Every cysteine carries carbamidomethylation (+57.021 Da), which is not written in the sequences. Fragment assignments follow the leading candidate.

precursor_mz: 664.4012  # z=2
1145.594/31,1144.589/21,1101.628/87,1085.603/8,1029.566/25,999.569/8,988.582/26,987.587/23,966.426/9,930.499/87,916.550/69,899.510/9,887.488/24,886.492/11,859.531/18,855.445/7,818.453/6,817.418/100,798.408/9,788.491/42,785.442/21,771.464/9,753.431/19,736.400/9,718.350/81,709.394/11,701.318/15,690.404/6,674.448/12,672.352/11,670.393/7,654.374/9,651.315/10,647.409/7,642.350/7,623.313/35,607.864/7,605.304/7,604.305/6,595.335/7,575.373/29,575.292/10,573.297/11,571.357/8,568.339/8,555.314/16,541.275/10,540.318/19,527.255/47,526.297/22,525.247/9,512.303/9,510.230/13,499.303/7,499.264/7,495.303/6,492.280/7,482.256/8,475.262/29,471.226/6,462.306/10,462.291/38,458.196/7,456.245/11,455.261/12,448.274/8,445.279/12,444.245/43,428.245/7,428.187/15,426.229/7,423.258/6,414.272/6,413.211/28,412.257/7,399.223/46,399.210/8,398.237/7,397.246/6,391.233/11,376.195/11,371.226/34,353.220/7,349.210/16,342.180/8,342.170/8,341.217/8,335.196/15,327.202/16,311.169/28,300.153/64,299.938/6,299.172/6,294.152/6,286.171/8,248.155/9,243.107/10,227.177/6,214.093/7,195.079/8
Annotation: 227.177 = b2, 299.172 = int. LNA, 327.202 = int. NVI, 341.217 = b3, 342.180 = int. GANV, 349.210 = y3, 412.257 = b4, 462.291 = y4, 540.318 = b6, 575.373 = y5, 607.864 = y12++, 674.448 = y6, 736.400 = b8-NH3, 753.431 = b8, 771.464 = y7-NH3, 788.491 = y7, 859.531 = y8, 899.510 = y9-NH3, 916.550 = y9, 987.587 = y10, 988.582 = y10 isotope, 1101.628 = y11
Interpretation: ILNAGANVILTTK (99%)
Chemical formula: C59H106N16O18; Theoretical neutral mass: 1326.7871 Da; Precursor mass error: +0.6 ppm; Matched intensity: 27%; Bonds covered: 10 of 12; Protein: T-complex protein 1 subunit alpha (cct1, O94501); Protein's organism: Schizosaccharomyces pombe; Neutral mass: 1326.788 Da

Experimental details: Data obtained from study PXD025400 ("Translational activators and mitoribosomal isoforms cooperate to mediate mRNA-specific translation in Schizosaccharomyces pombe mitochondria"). Sample source (organism): Schizosaccharomyces pombe 927. Conditions of this sample: material: mitochondria; extract: anti-cMyc immunoprecipitate. Enzyme used for proteolysis: trypsin. Measurements were performed with timsTOF Pro as the instrument.